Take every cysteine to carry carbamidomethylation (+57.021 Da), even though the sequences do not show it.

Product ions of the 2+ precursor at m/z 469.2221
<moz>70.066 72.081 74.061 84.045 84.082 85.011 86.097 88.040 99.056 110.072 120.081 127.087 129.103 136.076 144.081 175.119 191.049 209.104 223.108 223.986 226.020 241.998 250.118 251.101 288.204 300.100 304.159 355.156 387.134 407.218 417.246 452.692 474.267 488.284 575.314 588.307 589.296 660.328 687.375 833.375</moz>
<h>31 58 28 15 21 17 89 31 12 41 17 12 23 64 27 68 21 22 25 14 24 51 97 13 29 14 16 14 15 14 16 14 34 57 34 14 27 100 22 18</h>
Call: NYADGLER
Assignment confidence: 0.99
Other possibilities: n/a
Modifications: none
Elemental formula: C39H60N12O15
Monoisotopic mass: 936.4301 Da
Matched intensity: 44%
Protein match: 1-deoxy-D-xylulose 5-phosphate reductoisomerase (dxr, Q9KGU6)
Stretches of unproven order: N1-Y2
Labelled peaks: 84.05 immonium E-H2O, 86.10 immonium L/I, 88.04 immonium D, 136.08 immonium Y, 175.12 y1, 250.12 a2, 304.16 y2, 417.25 y3, 474.27 y4, 589.30 y5, 660.33 y6

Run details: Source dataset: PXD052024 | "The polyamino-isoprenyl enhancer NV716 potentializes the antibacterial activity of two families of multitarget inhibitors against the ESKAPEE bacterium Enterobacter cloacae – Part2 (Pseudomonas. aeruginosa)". Organism of origin: Pseudomonas aeruginosa BWHPSA046. Sample conditions: strain: PAO1; material: total cell lysate; extract: streptavidin enrichment of desthiobiotin-clicked proteins. Proteolytic enzyme: trypsin. Spectrometer: Q Exactive Plus. Processing: isotope clusters collapsed and converted to charge 1; other peaks left as measured.